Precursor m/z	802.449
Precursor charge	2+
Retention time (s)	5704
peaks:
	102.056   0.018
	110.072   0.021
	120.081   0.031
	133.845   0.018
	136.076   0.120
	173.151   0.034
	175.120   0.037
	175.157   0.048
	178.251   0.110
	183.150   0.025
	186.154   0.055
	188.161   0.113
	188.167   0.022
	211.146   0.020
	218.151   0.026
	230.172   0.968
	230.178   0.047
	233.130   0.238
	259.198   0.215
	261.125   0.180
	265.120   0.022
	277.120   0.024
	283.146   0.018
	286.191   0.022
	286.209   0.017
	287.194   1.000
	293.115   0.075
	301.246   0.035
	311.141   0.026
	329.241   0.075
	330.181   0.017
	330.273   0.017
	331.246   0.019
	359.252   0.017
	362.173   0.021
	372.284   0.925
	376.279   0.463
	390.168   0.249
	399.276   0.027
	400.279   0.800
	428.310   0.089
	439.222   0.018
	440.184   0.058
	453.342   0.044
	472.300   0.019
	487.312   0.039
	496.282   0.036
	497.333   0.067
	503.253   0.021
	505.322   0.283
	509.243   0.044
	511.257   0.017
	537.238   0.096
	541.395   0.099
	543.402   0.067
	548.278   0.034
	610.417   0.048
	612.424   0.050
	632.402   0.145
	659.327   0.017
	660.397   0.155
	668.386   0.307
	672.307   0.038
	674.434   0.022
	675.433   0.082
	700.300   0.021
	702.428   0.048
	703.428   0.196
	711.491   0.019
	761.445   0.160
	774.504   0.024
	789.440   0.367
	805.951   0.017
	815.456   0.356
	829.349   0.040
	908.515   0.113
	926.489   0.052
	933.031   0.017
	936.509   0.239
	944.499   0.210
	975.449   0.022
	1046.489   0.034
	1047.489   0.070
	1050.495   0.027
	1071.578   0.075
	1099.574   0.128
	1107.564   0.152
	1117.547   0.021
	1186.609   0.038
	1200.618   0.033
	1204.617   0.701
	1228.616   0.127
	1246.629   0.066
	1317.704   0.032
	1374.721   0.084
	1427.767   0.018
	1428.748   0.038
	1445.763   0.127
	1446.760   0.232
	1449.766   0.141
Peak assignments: 102.056 -> imm E; 120.081 -> imm F; 136.076 -> imm Y; 183.150 -> int(LP-CO); 211.146 -> int(LP); 230.172 -> cleaved tag; 233.130 -> int(PY-CO); 259.198 -> a1+; 261.125 -> int(PY); 265.120 -> int(YE-CO); 277.120 -> int(EF); 283.146 -> int(FY-CO); 287.194 -> b1+; 293.115 -> int(YE); 311.141 -> int(FY); 359.252 -> y1-NH3+; 372.284 -> a2+; 376.279 -> y1+; 390.168 -> int(PYE); 400.279 -> b2+; 440.184 -> int(YEF); 487.312 -> y2-H2O+; 497.333 -> b3+; 503.253 -> int(LPYE); 505.322 -> y2+; 537.238 -> int(PYEF); 632.402 -> a4+; 660.397 -> b4+; 668.386 -> y3+; 700.300 -> int(PYEFY); 761.445 -> a5+; 789.440 -> b5+; 815.456 -> y4+; 829.349 -> int(PYEFYE); 908.515 -> a6+; 926.489 -> y5-H2O+; 936.509 -> b6+; 944.499 -> y5+; 1071.578 -> a7+; 1099.574 -> b7+; 1107.564 -> y6+; 1186.609 -> y7-H2O+; 1200.618 -> a8+; 1204.617 -> y7+; 1228.616 -> b8+; 1317.704 -> y8+
Match: [TMT6plex]-GLPYEFYEK[TMT6plex] 99%
Cleavages seen: 8 of 8
Protein's organism: Desulfitobacterium hafniense
Residues the ladder does not order: none

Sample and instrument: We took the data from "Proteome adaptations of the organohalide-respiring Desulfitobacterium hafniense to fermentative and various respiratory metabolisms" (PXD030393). Sampled organism(s): Desulfitobacterium hafniense DCB-2. Sample details: strain: DCB-2; material: cells; extract: OFF-Gel peptide fraction; fraction: 02. Protease used: trypsin. Fragmentation: HCD; instrument: Orbitrap Fusion Lumos.